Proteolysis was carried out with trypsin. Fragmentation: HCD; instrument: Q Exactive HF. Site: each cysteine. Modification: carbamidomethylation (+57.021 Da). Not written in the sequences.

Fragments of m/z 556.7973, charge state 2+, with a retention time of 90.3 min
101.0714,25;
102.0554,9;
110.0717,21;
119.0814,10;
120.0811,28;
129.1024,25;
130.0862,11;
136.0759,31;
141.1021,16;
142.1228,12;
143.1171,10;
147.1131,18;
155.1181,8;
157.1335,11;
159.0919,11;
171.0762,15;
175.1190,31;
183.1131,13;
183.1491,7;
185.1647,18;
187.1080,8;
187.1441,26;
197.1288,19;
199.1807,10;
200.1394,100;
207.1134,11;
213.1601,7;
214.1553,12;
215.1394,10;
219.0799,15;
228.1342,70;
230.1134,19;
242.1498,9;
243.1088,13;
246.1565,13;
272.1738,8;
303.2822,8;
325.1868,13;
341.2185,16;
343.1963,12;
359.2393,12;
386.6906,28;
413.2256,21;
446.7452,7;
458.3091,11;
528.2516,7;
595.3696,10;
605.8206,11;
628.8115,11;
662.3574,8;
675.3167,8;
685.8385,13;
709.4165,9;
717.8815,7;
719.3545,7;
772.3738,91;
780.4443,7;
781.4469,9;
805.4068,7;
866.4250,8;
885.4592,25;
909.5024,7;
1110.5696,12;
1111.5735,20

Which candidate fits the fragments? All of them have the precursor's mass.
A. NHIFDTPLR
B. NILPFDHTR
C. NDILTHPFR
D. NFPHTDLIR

Option: B; peptide: NILPFDHTR.

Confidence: 0.99
Matched peaks:
m/z 200.1394: a2
m/z 772.3738: y6
m/z 228.1342: b2
m/z 175.1190: y1
m/z 386.6906: y6(2+)
m/z 120.0811: immonium F
m/z 885.4592: y7
m/z 110.0717: immonium H
m/z 413.2256: y3
m/z 341.2185: b3
m/z 675.3167: y5
m/z 528.2516: y4
Apparently also in the isolation window: ITQLVSDQANHVLAR, 3+, precursor 555.64. Ions: b2 215.1394, y2 246.1565, b3 343.1963, y3 359.2393, y4 458.3091, y5 595.3696, y7 780.4443, y10 1110.5696